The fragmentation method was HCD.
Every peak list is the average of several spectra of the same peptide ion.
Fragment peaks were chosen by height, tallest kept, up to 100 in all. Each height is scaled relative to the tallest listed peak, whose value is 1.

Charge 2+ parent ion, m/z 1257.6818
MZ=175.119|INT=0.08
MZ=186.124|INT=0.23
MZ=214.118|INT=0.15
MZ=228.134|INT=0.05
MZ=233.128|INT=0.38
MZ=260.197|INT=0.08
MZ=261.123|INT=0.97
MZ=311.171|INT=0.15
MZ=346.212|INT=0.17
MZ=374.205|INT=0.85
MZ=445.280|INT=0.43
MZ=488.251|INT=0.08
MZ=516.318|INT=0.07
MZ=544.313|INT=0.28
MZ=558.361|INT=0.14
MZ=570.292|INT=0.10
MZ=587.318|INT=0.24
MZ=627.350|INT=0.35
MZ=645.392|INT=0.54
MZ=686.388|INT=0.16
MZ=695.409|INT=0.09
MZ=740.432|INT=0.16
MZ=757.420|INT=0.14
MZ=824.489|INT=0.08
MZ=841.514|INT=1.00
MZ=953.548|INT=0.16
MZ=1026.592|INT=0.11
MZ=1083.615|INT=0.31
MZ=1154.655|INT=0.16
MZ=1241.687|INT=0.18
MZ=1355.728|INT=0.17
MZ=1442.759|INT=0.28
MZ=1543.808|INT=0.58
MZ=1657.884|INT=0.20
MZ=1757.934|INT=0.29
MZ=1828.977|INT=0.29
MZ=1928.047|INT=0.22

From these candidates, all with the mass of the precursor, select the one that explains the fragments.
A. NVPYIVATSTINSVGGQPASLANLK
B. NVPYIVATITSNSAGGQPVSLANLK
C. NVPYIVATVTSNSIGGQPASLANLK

Candidate B: NVPYIVATITSNSAGGQPVSLANLK. The number of matched b and y ions is 15 for A, 20 for B and 12 for C.

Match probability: 99%
Peak labels: [(841.514, "y8"), (261.123, "PY internal"), (374.205, "PYI internal"), (1543.808, "y16"), (645.392, "y6"), (445.280, "y4"), (233.128, "PY-CO internal"), (1083.615, "y11"), (1828.977, "y19"), (1757.934, "y18"), (1442.759, "y15"), (544.313, "PYIVA internal"), (587.318, "b5"), (186.124, "a2"), (1928.047, "y20"), (1241.687, "y13"), (1355.728, "y14"), (686.388, "b6"), (953.548, "b9-H2O"), (1154.655, "y12"), (311.171, "b3"), (214.118, "b2"), (558.361, "y5"), (757.420, "b7"), (1026.592, "y10"), (570.292, "b5-NH3"), (824.489, "y8-NH3"), (260.197, "y2"), (228.134, "NL internal")]